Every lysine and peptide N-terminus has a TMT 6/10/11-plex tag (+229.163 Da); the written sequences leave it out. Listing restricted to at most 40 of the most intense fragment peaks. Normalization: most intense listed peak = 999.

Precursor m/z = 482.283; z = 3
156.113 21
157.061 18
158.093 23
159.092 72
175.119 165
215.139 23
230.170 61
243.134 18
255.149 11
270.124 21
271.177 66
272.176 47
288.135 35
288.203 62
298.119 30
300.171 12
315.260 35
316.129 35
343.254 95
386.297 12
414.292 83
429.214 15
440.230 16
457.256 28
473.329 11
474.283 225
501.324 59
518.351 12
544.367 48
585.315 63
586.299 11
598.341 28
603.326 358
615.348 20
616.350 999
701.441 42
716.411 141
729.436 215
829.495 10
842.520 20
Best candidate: LASDLLEWIR
Conf.: very high
Competing matches: none close
Mods: only the fixed ones
Molecular formula: C64[13C]4H110N15[15N]O18
Share of listed intensity explained: 95%
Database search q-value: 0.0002
Species: Drosophila melanogaster
Observed mass: 1443.827 Da
Order not fixed by the main ion series: none
Ion assignments:
ion	m/z
y1-NH3	158.093
imm(W)	159.092
y1	175.119
internal LE-CO	215.139
intact tag	230.170
internal LE	243.134
y2-NH3	271.177
internal WI-CO	272.176
internal EW-CO	288.135
y2	288.203
internal EW-H2O	298.119
internal WI	300.171
a1	315.260
internal EW	316.129
b1	343.254
a2	386.297
b2	414.292
internal LEW	429.214
y3-NH3	457.256
a3	473.329
y3	474.283
b3	501.324
y4-H2O	585.315
y4-NH3	586.299
b4-H2O	598.341
y4	603.326
b4	616.350
a5	701.441
y5	716.411
b5	729.436
y6	829.495
b6	842.520

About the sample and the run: The specimen is from Drosophila melanogaster. Sample details: run type: fraction series; strain: w1118; material: thorax (skeletal muscle), male; mixed conditions: age 1 week and 8 weeks; fraction: 8. Digestion: trypsin. The fragmentation method was HCD, and the measurements were made on Orbitrap Fusion.